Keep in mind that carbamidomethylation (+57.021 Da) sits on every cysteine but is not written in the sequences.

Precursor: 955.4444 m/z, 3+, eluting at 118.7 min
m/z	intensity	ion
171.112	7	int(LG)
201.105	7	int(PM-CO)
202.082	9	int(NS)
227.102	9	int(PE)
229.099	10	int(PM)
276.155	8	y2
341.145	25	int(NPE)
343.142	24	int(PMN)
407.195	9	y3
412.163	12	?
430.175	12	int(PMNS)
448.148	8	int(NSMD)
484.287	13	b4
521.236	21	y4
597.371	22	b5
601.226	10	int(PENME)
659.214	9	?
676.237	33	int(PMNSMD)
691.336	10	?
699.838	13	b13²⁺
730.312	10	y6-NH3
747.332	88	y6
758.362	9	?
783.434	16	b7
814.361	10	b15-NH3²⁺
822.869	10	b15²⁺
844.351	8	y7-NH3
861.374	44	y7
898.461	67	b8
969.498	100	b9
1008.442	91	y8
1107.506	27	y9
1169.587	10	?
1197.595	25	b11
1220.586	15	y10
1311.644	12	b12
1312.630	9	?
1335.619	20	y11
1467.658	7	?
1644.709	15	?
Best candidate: VREVLGEDAPMNSMDLVFNPENMEK (99%)
Modifications: none | Monoisotopic mass: 2863.3191 Da | Error: -2.7 ppm | Matched intensity: 91% | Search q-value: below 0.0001

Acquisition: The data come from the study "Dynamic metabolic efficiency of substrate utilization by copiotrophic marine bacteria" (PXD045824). Species listed for the study: Alteromonas macleodii and Ruegeria pomeroyi DSS-3. Conditions of this sample: strain: DSS-3; material: cells; medium: acetate. Digestion of the proteins employed trypsin. The measurements were made on Orbitrap Fusion.